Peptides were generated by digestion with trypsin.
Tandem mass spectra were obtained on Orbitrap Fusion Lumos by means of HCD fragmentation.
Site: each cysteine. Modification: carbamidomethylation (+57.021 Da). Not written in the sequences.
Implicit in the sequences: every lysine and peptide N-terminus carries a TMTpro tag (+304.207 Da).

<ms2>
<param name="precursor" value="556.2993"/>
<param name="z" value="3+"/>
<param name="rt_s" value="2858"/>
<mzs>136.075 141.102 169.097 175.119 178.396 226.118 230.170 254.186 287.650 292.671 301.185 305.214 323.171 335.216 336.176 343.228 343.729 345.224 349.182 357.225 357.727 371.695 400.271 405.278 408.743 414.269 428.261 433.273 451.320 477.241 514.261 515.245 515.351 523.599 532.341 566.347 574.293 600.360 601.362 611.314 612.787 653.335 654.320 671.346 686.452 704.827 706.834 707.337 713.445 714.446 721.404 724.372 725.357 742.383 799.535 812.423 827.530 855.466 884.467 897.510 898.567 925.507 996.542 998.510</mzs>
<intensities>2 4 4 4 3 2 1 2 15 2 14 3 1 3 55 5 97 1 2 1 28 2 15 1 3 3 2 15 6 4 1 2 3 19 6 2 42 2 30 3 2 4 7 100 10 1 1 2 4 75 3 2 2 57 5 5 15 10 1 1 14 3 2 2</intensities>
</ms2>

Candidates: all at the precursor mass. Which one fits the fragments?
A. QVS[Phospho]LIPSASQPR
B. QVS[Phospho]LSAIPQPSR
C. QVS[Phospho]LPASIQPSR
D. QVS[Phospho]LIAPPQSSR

Answer: D
How many b and y ions does each candidate match? 9 for A, 5 for B, 5 for C and 15 for D.

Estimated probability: 99%
Assigned peaks:
mz,ion
141.102,internal AP-CO
169.097,internal AP
175.119,y1
226.118,internal PQ
287.650,y5²⁺
305.214,whole tag
323.171,internal PPQ
336.176,y6²⁺
349.182,y3
371.695,y7²⁺
405.278,a1
433.273,b1
477.241,y4
532.341,b2
574.293,y5
601.362,b3-H3PO4
653.335,y6-H2O
654.320,y6-NH3
671.346,y6
714.446,b4-H3PO4
724.372,y7-H2O
725.357,y7-NH3
742.383,y7
812.423,b4
827.530,b5-H3PO4
855.466,y8
897.510,a5
898.567,b6-H3PO4
925.507,b5
996.542,b6